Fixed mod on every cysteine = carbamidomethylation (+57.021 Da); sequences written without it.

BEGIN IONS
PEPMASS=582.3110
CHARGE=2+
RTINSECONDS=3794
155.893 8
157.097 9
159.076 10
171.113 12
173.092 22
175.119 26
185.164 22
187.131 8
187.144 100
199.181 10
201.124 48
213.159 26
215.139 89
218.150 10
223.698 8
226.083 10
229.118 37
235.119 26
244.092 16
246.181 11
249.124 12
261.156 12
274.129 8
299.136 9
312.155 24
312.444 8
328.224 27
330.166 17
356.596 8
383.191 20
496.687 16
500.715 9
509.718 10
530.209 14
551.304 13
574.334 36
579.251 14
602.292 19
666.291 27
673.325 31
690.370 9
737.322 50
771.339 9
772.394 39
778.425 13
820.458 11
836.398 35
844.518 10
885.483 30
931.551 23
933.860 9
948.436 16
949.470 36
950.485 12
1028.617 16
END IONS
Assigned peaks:
175.119  y1 +R
579.251  y5
666.291  y6 +S
737.322  y7 +A
836.398  y8 +V
949.470  y9 +I
215.139  b2 +TI
328.224  b3 +I
602.292  y6-64
673.325  y7-64
772.394  y8-64
885.483  y9-64
187.144  a2
Peptide candidates: {"TIIVASGAM[Oxidation]ER": "90%"}
Mods: oxidation on M9 | Elemental formula: C48H86N14O17S | Calculated monoisotopic mass: 1162.6016 Da | Matched intensity: 45% | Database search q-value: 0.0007 | From protein: Thioredoxin reductase (trxB, O66790) | Position in protein: 115-125 | Residues the ladder does not order: T1-I2, G7-E10

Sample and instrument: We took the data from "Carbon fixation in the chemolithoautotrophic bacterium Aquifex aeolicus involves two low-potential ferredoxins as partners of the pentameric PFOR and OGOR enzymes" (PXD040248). The biological material was derived from Aquifex aeolicus. The digest was prepared with trypsin. Setup: Q Exactive, HCD.